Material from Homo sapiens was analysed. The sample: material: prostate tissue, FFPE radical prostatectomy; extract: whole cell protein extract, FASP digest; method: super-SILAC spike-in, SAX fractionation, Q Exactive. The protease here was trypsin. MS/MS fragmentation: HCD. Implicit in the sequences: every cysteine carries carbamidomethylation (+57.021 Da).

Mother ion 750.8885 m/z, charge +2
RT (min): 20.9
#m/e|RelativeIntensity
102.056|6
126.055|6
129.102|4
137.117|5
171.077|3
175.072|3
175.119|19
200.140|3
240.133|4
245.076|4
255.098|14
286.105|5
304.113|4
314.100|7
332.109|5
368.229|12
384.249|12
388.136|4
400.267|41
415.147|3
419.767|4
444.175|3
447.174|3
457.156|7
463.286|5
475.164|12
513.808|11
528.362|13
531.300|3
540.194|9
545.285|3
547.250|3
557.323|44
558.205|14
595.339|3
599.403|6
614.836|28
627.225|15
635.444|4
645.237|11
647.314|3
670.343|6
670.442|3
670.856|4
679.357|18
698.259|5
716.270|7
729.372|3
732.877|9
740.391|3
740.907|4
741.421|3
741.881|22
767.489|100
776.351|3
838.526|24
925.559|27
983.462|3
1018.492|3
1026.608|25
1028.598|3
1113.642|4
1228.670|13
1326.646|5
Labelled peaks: y1 +R 175.119 | y3 +PK 400.267 | y4 +K 528.362 | y5 +A 599.403 | y6 +A 670.442 | y7 +P 767.489 | y7 2+ 384.249 | y8 +A 838.526 | y8 2+ 419.767 | y9 +S 925.559 | y9 2+ 463.286 | y10 +T 1026.608 | y10 2+ 513.808 | y11 +S 1113.642 | y11 2+ 557.323 | precursor-H2O 2+ 741.881 | int. AK 200.140 | int. APA 240.133 | int. PAAK 368.229 | imm(E) 102.056
Candidates:
  [Carbamyl]-TENSTSAPAAKPKR 0.90
PTMs: carbamylation on the N-terminus; Precursor error: -4.5 ppm; Backbone bonds with an ion: 10 of 13; From protein: Histone H1.0 (H1-0, P07305); Protein positions: 2-15; Organism: Homo sapiens